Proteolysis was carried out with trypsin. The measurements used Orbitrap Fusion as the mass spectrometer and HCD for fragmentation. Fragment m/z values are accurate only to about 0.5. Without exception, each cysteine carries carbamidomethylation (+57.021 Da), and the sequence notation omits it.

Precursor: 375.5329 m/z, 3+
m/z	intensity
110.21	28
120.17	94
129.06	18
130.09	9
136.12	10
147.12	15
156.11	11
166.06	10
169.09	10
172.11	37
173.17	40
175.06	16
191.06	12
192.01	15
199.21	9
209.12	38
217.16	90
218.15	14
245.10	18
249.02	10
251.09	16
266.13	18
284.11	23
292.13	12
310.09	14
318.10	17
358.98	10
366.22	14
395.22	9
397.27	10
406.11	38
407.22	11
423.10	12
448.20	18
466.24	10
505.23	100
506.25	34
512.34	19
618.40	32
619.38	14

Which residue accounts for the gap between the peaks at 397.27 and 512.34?
The gap comes to 115.07. The residue that fits is aspartate (D), residue mass 115.03.

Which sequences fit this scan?
AHTVGFDLHK (almost certain)

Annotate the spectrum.
m/z 147.12: y1+
m/z 284.11: y2+
m/z 397.27: y3+
m/z 199.21: y3++
m/z 512.34: y4+
m/z 358.98: y6++
m/z 209.12: b2+
m/z 310.09: b3+
m/z 466.24: b5+
m/z 129.06: y1-H2O+
m/z 266.13: y2-H2O+
m/z 191.06: b2-H2O+
m/z 292.13: b3-H2O+
m/z 448.20: b5-H2O+
m/z 110.21: H immonium
m/z 120.17: F immonium

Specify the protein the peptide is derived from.
Methenyltetrahydromethanopterin cyclohydrolase (mch, A0A1P8QVI0), residues 200 to 209.

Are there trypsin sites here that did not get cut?
Zero missed sites.

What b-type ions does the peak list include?
b2, b3 and b5.